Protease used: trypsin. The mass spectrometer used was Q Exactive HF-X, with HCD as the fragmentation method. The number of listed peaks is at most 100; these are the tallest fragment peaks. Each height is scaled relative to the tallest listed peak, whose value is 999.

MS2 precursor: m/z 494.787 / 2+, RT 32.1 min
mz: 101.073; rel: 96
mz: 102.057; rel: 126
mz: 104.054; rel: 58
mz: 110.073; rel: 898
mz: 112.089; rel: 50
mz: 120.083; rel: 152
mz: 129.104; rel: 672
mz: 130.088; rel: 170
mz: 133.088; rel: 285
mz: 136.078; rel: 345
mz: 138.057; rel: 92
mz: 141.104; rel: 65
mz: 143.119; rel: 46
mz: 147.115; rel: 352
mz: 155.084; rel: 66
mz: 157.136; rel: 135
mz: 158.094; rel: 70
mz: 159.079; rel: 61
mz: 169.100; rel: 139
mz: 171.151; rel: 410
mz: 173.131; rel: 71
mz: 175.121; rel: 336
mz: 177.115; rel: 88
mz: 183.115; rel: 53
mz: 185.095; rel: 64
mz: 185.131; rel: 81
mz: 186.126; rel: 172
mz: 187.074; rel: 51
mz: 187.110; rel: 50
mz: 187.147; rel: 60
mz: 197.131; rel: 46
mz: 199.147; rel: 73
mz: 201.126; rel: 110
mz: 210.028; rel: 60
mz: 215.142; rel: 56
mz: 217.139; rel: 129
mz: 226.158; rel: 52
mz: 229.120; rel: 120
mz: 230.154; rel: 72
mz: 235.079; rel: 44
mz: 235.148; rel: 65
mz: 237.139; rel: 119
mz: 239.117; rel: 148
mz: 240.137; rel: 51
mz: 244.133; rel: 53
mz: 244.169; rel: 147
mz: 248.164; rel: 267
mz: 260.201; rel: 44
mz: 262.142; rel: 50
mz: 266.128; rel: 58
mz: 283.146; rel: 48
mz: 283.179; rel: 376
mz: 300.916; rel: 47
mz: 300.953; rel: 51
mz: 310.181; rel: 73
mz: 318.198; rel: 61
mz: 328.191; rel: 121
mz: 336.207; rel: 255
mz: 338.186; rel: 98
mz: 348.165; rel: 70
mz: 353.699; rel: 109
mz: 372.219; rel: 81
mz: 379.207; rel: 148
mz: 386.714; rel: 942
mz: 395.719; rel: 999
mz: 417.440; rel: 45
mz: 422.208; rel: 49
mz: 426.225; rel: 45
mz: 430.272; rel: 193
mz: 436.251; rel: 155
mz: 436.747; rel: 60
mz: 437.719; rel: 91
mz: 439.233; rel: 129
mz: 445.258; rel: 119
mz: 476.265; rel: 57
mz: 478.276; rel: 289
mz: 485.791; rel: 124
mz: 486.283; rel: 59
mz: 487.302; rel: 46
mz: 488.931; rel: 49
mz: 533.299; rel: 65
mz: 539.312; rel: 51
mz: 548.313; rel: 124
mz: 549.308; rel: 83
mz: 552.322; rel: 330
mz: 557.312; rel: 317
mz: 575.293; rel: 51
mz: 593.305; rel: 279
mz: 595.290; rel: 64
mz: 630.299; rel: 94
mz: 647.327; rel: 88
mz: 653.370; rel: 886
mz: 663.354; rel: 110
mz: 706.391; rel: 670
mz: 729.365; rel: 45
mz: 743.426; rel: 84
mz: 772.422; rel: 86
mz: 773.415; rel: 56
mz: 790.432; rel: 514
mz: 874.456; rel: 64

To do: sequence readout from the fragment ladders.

The neutral mass calculated from the precursor m/z 494.787 and charge 2+ is 987.559 Da.

y ions read from the C-terminal end; the starting point is water plus a proton (19.018):
y1 175.121: +156.103 = R
y2 338.186: +163.065 = Y
y3 439.233: +101.047 = T
y4 552.322: +113.089 = L/I
y5 653.370: +101.048 = T
y6 790.432: +137.062 = H
Subtracting the last y ion from MH+: 198.13 = tentatively V + V

b-ion series, N-terminus onward, starting at 1.007 (a proton):
b2 199.147: +198.140 = tentatively V + V
b3 336.207: +137.060 = H

What the steps support is {198.140}HTLTYR; they leave the rest open. Mass does not tell L from I, so L stands for either.

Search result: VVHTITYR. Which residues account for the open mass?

198.140: VV, 198.137 by calculation
Whole peptide: calculated 987.550 Da, measured 987.559.

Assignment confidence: 0.99
Annotated peaks: y1 at 175.121 | y2 at 338.186 | y3 at 439.233 | y4 at 552.322 | y5 at 653.370 | y6 at 790.432 | y6(2+) at 395.719 | y7(2+) at 445.258 | b2 at 199.147 | b3 at 336.207 | y1-17 at 158.094 | y3-17 at 422.208 | y6-18 at 772.422 | y6-18(2+) at 386.714 | y7-18(2+) at 436.251 | b3-18 at 318.198 | a2 at 171.151 | TI-28 internal at 187.147 | TI-18 internal at 197.131 | TI internal at 215.142 | VH internal at 237.139 | HT internal at 239.117 | imm(H) at 110.073 | imm(R-17) at 112.089 | imm(Y) at 136.078